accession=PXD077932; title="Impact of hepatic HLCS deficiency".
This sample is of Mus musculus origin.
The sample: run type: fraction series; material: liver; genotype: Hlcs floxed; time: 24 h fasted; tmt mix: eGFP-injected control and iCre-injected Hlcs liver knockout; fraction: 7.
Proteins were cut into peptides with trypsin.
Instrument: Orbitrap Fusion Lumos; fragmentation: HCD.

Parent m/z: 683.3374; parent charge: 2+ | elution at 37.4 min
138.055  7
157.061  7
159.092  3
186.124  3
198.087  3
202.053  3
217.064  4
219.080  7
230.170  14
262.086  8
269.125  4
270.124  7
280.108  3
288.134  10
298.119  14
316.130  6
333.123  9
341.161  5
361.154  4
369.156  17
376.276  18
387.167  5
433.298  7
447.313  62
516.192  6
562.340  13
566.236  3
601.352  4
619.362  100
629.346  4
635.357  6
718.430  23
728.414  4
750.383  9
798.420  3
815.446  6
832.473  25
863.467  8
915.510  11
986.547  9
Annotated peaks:
159.092	imm(W)
219.080	internal AM(ox)
230.170	cleaved tag
262.086	internal M(ox)N
288.134	a2
298.119	b2-H2O
316.130	b2
333.123	internal AM(ox)N
361.154	internal M(ox)NV
369.156	b3-H2O
376.276	y1
387.167	b3
447.313	y2
516.192	b4-H2O
562.340	y3
601.352	y4-H2O
619.362	y4
718.430	y5
815.446	y6-NH3
832.473	y6
915.510	y7-CH4SO
986.547	y8-CH4SO
Peptide candidates:
  EWAM(ox)NVGDAK(tmt): 99%
Error: +0.4 ppm
Matched intensity: 81%
Bond coverage: 8 of 9
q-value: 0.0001
Protein match: Catechol O-methyltransferase (Comt, O88587)
Location: 80-89